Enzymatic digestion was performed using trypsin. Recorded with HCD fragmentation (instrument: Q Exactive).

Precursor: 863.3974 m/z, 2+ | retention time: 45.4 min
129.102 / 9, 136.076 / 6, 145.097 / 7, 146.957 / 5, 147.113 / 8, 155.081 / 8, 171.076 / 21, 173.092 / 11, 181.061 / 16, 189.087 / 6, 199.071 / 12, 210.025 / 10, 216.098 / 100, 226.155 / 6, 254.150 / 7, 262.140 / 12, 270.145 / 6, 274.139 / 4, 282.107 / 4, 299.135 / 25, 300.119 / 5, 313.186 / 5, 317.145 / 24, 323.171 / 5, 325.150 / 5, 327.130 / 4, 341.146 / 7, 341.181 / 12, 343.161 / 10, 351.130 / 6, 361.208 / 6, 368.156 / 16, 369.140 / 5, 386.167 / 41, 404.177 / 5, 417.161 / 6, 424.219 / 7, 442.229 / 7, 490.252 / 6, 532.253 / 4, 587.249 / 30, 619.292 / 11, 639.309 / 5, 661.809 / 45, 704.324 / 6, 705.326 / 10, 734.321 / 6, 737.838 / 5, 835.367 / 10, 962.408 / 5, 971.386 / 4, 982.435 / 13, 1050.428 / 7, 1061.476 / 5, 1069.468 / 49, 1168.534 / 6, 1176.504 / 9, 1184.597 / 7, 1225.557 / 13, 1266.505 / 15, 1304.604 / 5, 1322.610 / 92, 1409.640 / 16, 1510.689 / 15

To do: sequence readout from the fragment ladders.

The precursor is at m/z 863.3974, its charge is 2+, and its neutral mass is 1724.780 Da.

y series from the C-terminal end, starting value H2O + H+ (19.018):
y1 147.113: +128.095 = K
y2 262.140: +115.027 = D
y3 361.208: +99.068 = V
y4 490.252: +129.044 = E
y5 619.292: +129.040 = E
y6 734.321: +115.029 = D
y7 835.367: +101.046 = T
y8 982.435: +147.068 = F
y9 1069.468: +87.033 = S
y10 1168.534: +99.066 = V
y11 1225.557: +57.023 = G
y12 1322.610: +97.053 = P
y13 1409.640: +87.030 = S
y14 1510.689: +101.049 = T
MH+ - last y ion: 215.10 = a gap, perhaps N + T, or Q + S

The b series is read from the N-terminus and starts from a proton (1.007):
b2 216.098: +215.091 = a gap, perhaps N + T, or Q + S
b3 317.145: +101.047 = T
b4 404.177: +87.032 = S

Reading, N- to C-terminus: [215.091]TSPGVSFTDEEVDK (unresolved stretches are given as masses).

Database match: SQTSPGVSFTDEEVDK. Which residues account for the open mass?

The gap of 215.091 is SQ, calculated 215.091.
Peptide mass: 1724.774 Da (calculated).

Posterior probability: 99%
Identified fragments:
ion	m/z
y1-H2O	129.102
y1	147.113
int(PG)	155.081
int(TS-H2O)	171.076
int(TS)	189.087
b2-NH3	199.071
b2	216.098
int(PGV)	254.150
y2	262.140
b3-H2O	299.135
b3-NH3	300.119
b3	317.145
int(SPGV)	341.181
int(TSPG)	343.161
y3	361.208
b4-H2O	386.167
b4	404.177
y4	490.252
y5	619.292
b7-H2O	639.309
y12++	661.809
y13++	705.326
y6	734.321
y7	835.367
y8	982.435
y9	1069.468
y10	1168.534
y11	1225.557
y12-H2O	1304.604
y12	1322.610
y13	1409.640
y14	1510.689